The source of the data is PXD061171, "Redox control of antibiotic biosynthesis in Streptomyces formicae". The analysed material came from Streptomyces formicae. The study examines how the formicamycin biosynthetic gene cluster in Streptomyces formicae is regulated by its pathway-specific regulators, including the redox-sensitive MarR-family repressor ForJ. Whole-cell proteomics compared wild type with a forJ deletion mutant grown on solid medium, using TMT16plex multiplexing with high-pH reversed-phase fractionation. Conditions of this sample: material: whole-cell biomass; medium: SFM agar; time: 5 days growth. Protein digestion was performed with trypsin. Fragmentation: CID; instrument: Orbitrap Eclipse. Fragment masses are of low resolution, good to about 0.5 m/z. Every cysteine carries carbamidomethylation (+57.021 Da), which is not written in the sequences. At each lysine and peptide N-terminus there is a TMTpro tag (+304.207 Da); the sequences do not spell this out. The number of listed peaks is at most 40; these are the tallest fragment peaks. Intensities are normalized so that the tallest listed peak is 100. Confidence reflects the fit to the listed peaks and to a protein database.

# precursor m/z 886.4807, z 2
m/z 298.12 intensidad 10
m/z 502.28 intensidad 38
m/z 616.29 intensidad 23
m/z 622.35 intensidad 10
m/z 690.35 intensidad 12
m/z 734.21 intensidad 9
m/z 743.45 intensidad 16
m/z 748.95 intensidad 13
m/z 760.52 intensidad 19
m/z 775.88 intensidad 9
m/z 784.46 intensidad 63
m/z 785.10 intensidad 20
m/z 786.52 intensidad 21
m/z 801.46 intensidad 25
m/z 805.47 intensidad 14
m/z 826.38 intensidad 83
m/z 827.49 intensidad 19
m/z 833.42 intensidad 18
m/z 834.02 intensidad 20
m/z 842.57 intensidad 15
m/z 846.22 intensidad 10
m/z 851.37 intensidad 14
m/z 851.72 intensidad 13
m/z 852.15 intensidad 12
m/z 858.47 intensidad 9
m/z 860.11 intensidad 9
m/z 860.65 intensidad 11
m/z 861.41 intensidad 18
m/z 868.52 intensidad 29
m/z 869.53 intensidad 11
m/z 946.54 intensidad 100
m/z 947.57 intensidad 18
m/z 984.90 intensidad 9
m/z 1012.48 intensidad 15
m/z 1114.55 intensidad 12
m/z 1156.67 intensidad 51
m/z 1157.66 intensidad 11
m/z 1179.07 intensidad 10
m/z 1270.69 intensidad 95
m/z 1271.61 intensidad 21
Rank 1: VLGSVGEPINPEAW [90%]
Modifications: only the fixed ones; Elemental formula: C75[13C]7H127N17[15N]2O24; Monoisotopic mass: 1770.9477 Da; Error: -0.5 ppm; Bonds covered: 4 of 13; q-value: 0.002; Peptide ends: one end was not made by the enzyme
Fragment ions: y4 502.28, y5 616.29, b5-17 743.45, b5 760.52, y7 826.38, y7 iso1 827.49, b7 946.54, b7 iso1 947.57, y9 1012.48, b9 1156.67, b9 iso1 1157.66, b10 1270.69, b10 iso1 1271.61